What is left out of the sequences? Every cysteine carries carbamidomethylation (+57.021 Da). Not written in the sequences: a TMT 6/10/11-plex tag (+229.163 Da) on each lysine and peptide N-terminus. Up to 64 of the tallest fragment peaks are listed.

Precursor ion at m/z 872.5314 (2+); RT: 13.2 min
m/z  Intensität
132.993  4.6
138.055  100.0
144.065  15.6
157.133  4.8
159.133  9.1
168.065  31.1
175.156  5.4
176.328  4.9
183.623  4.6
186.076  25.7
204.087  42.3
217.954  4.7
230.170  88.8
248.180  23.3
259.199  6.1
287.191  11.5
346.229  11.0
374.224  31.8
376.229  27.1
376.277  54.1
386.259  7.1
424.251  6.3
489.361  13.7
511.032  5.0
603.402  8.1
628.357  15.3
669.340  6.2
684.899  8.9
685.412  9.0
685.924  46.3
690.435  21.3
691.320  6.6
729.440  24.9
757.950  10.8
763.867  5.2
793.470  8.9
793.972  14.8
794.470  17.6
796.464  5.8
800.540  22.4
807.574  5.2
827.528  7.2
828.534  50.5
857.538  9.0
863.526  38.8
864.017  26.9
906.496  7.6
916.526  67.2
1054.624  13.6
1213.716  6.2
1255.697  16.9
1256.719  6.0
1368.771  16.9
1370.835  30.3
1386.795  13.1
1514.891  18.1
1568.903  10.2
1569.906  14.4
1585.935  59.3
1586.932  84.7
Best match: GSPKPESNIK
Assignment confidence: high
Alternative assignments: -
Molecular formula: C69[13C]12H137N16[15N]3O22; Precursor mass error: -1.0 ppm; Explained intensity: 48%; Backbone bonds with an ion: 7 of 9; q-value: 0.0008; Source protein: Lymphocyte-specific protein 1 pseudo 1 (LSP1P1, A0A8V1A0S3); Location: 409-418; Species: Gallus gallus
Annotated peaks: 230.17 -> whole tag | 916.53 -> y6 | 376.28 -> y1 | 828.53 -> b4 | 685.92 -> y8²⁺ | 863.53 -> prec-H2O²⁺ | 374.22 -> b2 | 1370.84 -> y8 | 864.02 -> prec-NH3²⁺ | 729.44 -> y9²⁺ | 800.54 -> a4 | 690.44 -> y4 | 1255.70 -> b8 | 628.36 -> b8²⁺ | 489.36 -> y2 | 1054.62 -> b6 | 287.19 -> b1 | 346.23 -> a2 | 684.90 -> b9²⁺ | 603.40 -> y3 | 259.20 -> a1

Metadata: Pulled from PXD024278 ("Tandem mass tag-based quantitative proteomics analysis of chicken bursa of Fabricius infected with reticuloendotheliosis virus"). Origin (species): Gallus gallus. The sample: strain: specific-pathogen-free chicken; material: bursa of Fabricius; fraction: 5. The proteins underwent trypsin digestion. Instrument: Q Exactive Plus (fragmentation by HCD).